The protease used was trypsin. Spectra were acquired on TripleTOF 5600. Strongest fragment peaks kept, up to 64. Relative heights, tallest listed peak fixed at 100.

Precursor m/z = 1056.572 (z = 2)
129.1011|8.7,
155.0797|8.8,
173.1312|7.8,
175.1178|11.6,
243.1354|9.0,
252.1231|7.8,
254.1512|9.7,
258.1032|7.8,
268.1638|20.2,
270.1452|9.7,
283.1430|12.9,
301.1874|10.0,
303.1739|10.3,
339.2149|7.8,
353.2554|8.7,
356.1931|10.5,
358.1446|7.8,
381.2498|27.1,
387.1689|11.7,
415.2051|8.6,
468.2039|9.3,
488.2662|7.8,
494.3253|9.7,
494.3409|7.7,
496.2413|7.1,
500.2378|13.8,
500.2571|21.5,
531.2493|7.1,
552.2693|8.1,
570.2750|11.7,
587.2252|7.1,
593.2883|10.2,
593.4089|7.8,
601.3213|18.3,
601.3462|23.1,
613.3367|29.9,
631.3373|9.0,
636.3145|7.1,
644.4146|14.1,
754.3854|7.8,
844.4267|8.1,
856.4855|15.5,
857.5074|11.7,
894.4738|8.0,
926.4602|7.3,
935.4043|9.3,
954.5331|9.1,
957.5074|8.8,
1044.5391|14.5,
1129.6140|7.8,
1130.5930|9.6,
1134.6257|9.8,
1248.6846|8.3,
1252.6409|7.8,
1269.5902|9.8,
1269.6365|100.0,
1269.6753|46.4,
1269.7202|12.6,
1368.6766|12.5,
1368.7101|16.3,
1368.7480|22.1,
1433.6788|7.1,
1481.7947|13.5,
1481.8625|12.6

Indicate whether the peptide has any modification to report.
Negative.

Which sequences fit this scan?
SYPGLLIVPQSIQDNALQR
Estimated confidence: confident
Close rivals: none in contention

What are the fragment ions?
y1+ 175.12 | y2+ 303.17 | y5+ 601.35 | y7+ 844.43 | y8+ 957.51 | y9+ 1044.54 | y11+ 1269.64 | y12+ 1368.71 | y13+ 1481.79 | b6+ 631.34 | y11-NH3+ 1252.64 | b4-H2O+ 387.17 | b5-H2O+ 500.26 | b6-H2O+ 613.34 | internal PGL 268.16 | internal PGLL 381.25

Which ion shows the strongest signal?
The ion observed at m/z 1269.6365 is y11+. It represents the last 11 residues (PQSIQDNALQR), charge 1+.

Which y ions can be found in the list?
y1, y2, y5, y7, y8, y9, y11, y12 and y13.

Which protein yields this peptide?
Myotubularin-related protein 5 (Sbf1, Q6ZPE2), residues 1164 to 1182.

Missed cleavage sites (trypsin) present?
No.